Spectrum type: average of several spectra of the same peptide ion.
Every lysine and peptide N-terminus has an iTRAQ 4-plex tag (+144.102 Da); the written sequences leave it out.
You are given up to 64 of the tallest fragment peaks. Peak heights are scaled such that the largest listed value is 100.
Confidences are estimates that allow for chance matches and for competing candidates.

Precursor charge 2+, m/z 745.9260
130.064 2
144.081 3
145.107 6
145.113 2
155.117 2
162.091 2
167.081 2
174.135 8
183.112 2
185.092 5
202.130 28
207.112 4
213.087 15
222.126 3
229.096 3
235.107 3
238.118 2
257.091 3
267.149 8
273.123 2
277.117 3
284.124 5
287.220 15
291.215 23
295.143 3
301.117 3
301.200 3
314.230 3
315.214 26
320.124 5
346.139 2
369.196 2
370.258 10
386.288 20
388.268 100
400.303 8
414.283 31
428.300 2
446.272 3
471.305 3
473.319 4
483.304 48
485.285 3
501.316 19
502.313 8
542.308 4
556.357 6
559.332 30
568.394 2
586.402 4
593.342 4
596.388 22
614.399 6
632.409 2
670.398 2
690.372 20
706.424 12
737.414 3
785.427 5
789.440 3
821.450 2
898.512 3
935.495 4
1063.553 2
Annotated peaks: 446.27 is y4 | 593.34 is y5 | 706.42 is y6 | 821.45 is y7 | 935.50 is y8 | 1063.55 is y9 | 315.21 is b2 | 428.30 is b3 | 556.36 is b4 | 670.40 is b5 | 785.43 is b6 | 898.51 is b7 | 287.22 is a2 | 400.30 is a3 | 737.41 is prec-17(2+) | 145.11 is cleaved tag
Sequence: LGLQNDLFSLAR
Assignment confidence: 0.99
Modifications: only the fixed ones | Theoretical neutral mass: 1489.8375 Da | Share of listed intensity explained: 18%

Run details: Organism: Plasmodium falciparum. Fragmentation technique: HCD.